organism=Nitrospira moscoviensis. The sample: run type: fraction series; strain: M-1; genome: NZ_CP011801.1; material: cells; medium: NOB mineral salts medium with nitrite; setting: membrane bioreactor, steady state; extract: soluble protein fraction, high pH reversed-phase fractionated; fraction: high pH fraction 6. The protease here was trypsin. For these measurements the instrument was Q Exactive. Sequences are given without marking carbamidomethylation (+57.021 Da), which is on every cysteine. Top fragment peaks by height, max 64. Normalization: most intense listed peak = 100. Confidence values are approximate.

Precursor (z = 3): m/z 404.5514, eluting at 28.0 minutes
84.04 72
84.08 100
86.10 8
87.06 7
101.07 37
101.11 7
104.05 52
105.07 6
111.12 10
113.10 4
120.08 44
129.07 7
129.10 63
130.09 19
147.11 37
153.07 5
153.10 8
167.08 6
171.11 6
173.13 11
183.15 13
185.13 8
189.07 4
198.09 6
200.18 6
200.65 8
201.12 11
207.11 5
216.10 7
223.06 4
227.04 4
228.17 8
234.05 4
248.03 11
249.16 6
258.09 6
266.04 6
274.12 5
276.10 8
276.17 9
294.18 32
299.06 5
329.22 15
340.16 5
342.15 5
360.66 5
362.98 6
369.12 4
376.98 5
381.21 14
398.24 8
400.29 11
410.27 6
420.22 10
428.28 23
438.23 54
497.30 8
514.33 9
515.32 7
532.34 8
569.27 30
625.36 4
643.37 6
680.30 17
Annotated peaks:
147.11  y(1) +K
294.18  y(2) +F
381.21  y(3) +S
438.23  y(4) +G
569.27  y(5) +M
228.17  b(2) +KV
329.22  b(3) +T
428.28  b(4) +V
515.32  b(5) +S
643.37  b(6) +Q
129.10  y(1)-H2O
130.09  y(1)-NH3
276.17  y(2)-H2O
420.22  y(4)-H2O
680.30  y(6)-NH3
340.16  y(6)-H2O++
410.27  b(4)-H2O
497.30  b(5)-H2O
249.16  b(5)-H2O++
625.36  b(6)-H2O
101.11  a(1)
200.18  a(2)
400.29  a(4)
173.13  internal VT-CO
189.07  internal MG
198.09  internal SQ-H2O
201.12  internal VT
216.10  internal SQ
258.09  internal MGS-H2O
276.10  internal MGS
84.04  imm Q-NH3
84.08  imm K-NH3
101.07  imm Q
104.05  imm M
120.08  imm F
Peptide candidates: {"KVTVSQMGSFK": "99%"}
Chemical formula: C53H90N14O16S
Precursor error: -4.6 ppm
Bond coverage: 9 of 10
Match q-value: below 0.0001
Protein's organism: Nitrospira moscoviensis
Observed mass: 1210.632 Da
Order not shown by the fragments: K1-V2